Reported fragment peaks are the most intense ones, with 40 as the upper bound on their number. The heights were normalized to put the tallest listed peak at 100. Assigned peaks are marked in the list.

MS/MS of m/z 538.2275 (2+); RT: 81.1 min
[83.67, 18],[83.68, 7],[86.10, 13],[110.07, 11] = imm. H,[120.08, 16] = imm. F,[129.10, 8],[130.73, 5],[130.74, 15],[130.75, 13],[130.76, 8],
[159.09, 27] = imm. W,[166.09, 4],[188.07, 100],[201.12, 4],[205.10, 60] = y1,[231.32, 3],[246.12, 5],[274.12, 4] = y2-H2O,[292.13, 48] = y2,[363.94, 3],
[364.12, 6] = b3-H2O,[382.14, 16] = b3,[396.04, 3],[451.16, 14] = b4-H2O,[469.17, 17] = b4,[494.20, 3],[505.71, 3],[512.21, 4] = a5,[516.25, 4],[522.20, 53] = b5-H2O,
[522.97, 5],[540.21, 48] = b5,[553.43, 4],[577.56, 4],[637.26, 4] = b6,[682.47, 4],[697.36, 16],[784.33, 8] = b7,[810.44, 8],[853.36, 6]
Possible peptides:
- DEHSAPFSW (99%)
Formula: C49H62N12O16
Error: -0.2 ppm
Intensity explained: 56%
Protein match: Uncharacterized protein C1orf198 (C1orf198, Q9H425)
Residues: 117-125
Species: Homo sapiens
Precursor neutral mass: 1074.440 Da

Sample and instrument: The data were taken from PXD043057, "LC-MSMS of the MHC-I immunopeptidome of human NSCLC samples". Material from Homo sapiens was analysed. Recorded for this sample: material: lung tumor tissue; clinical group: non-small cell lung carcinoma; extract: MHC class I immunoprecipitation (W6/32), eluted peptides. The peptides were measured without protease digestion. Recorded on orbitrap.